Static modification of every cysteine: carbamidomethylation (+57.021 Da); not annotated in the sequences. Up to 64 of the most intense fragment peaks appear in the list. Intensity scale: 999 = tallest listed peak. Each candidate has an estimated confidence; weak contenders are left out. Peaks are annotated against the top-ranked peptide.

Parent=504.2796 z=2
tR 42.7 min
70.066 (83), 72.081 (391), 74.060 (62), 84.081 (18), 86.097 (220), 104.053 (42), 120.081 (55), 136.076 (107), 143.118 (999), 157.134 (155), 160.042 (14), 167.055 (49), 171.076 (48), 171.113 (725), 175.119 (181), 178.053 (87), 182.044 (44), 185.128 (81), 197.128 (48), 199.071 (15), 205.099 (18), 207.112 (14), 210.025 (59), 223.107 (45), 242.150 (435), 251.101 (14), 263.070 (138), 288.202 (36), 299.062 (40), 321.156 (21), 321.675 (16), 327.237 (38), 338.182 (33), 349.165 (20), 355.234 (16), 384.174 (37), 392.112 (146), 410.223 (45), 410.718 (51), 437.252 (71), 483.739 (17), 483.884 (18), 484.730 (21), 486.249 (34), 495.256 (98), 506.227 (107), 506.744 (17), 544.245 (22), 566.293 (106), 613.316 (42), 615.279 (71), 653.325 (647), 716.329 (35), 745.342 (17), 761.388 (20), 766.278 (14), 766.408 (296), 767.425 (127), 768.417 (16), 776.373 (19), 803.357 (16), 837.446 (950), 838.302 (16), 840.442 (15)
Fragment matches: 175.119 (y1); 338.182 (y2); 437.252 (y3); 566.293 (y4); 653.325 (y5); 766.408 (y6); 837.446 (y7); 171.113 (b2); 242.150 (b3); 355.234 (b4); 321.156 (y2-NH3); 410.223 (y7-H2O^2); 143.118 (a2); 327.237 (a4); 157.134 (AL-CO internal); 185.128 (AL internal); 72.081 (V immonium); 86.097 (L/I immonium); 136.076 (Y immonium)
Possible sequences: {"AVALSEVYR": "99%"}
Molecular formula: C45H74N12O14 | Mass error: -0.1 ppm | Intensity explained: 74% | Bonds covered: 7 of 8 | From protein: Phycobilisome 32.1 kDa linker polypeptide, phycocyanin-associated, rod 2 (cpcC2, P73204) | Taxon: Synechocystis sp. | Observed mass: 1006.545 Da | Order not shown by the fragments: A1-V2

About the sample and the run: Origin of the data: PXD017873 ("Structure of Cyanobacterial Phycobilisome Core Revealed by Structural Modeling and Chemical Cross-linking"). Sample source (organism): Synechocystis sp. PCC 6803 substr. GT-S. Phycobilisome core was cross-linked with BS3-H12/D12 (10-, 50- or 100-fold excess), quenched with Tris, desalted and acetone precipitated. It was reduced with TCEP, alkylated with iodoacetamide and digested with Lys-C and trypsin, then analysed by LC-MS/MS on a Q Exactive HF. Experimental condition: treatment: BS3 chemical cross-linking. Protease for the digest: trypsin. Recorded on Q Exactive HF.